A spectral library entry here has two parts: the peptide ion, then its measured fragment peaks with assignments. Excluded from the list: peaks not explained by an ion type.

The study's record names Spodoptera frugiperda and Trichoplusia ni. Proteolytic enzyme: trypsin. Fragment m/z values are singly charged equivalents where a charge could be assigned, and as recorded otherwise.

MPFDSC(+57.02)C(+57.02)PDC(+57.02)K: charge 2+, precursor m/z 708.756
120.08:48 (Imm-F)
129.10:31 (y(1)-18)
130.09:14 (y(1)-17)
133.04:37 (Imm-C(cam))
147.11:22 (y(1))
201.10:21 (a(2))
229.10:11 (b(2))
289.13:9 (y(2)-18)
290.12:12 (y(2)-17)
307.14:100 (y(2))
360.16:33 (internal PFD)
373.12:19 (internal C(+57.02)PD)
376.17:18 (b(3))
447.19:6 (internal PFDS)
501.21:11 (y(4)-18)
519.22:69 (y(4))
679.25:17 (y(5))
839.28:8 (y(6))
926.31:31 (y(7))
1041.34:37 (y(8))
1188.41:39 (y(9))
1285.46:24 (y(10))
Confidence: 99%

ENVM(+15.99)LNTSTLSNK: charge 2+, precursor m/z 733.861
129.10:78 (y(1)-18)
130.09:22 (y(1)-17)
147.11:41 (y(1))
187.14:9 (internal TL-28)
197.13:12 (internal TL-18)
215.14:9 (internal TL)
216.10:25 (a(2))
226.08:62 (b(2)-18)
227.07:9 (b(2)-17)
233.13:20 (internal M(+15.99)L-28)
244.09:100 (b(2))
244.13:13 (y(2)-17)
247.11:33 (internal VM(+15.99))
261.13:14 (internal M(+15.99)L)
261.16:52 (y(2))
325.15:99 (b(3)-18)
329.18:14 (internal LNT)
331.16:10 (y(3)-17)
343.16:31 (b(3))
348.19:91 (y(3))
361.15:10 (internal NVM(+15.99))
375.17:14 (internal M(+15.99)LN)
461.27:31 (y(4))
472.18:82 (b(4)-18)
562.32:32 (y(5))
649.35:40 (y(6))
750.40:49 (y(7))
846.43:10 (y(8)-18)
847.42:30 (y(8)-17)
864.44:82 (y(8))
960.51:10 (y(9)-17)
977.53:86 (y(9))
1060.56:44 (y(10)-64)
1124.56:28 (y(10))
1159.63:16 (y(11)-64)
Confidence: 99%

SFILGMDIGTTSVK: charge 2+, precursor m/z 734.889
120.08:64 (Imm-F)
129.10:29 (y(1)-18)
130.09:18 (y(1)-17)
147.11:33 (y(1))
207.11:84 (a(2))
235.11:100 (b(2))
333.21:10 (y(3))
348.19:31 (b(3))
402.21:25 (y(8)-17^2)
434.26:9 (y(4))
592.33:25 (y(6))
705.42:18 (y(7))
820.44:16 (y(8))
1008.50:56 (y(10))
1121.59:27 (y(11))
Confidence: 99%

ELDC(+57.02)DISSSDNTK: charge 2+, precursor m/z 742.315
129.10:28 (y(1)-18)
130.09:13 (y(1)-17)
133.04:20 (Imm-C(cam))
147.11:27 (y(1))
215.14:81 (a(2))
225.12:37 (b(2)-18)
243.13:12 (b(2))
248.16:14 (y(2))
276.07:42 (internal DC(+57.02))
340.15:52 (b(3)-18)
362.20:26 (y(3))
389.15:7 (internal LDC(+57.02))
391.09:40 (internal DC(+57.02)D)
477.23:12 (y(4))
504.18:9 (internal LDC(+57.02)D)
564.26:25 (y(5))
615.21:9 (b(5)-18)
651.29:34 (y(6))
720.32:7 (y(7)-18)
721.31:8 (y(7)-17)
738.33:100 (y(7))
851.41:35 (y(8))
966.44:27 (y(9))
1126.47:15 (y(10))
1241.50:22 (y(11))
Confidence: 99%

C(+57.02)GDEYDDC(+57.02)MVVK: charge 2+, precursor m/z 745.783
129.10:36 (y(1)-18)
130.09:33 (y(1)-17)
133.04:68 (a(1))
136.08:35 (Imm-Y)
147.11:62 (y(1))
190.06:24 (a(2))
218.06:52 (b(2))
246.18:39 (y(2))
315.08:11 (b(3)-18)
333.09:100 (b(3))
345.25:19 (y(3))
391.09:24 (internal DDC(+57.02))
391.15:13 (internal C(+57.02)MV)
407.10:10 (internal DC(+57.02)M)
434.14:8 (a(4))
462.13:16 (b(4))
476.29:11 (y(4))
506.17:8 (internal DC(+57.02)MV)
522.13:14 (internal DDC(+57.02)M)
636.32:21 (y(5))
751.35:18 (y(6))
866.37:32 (y(7))
1029.44:28 (y(8))
1158.48:9 (y(9))
Confidence: 99%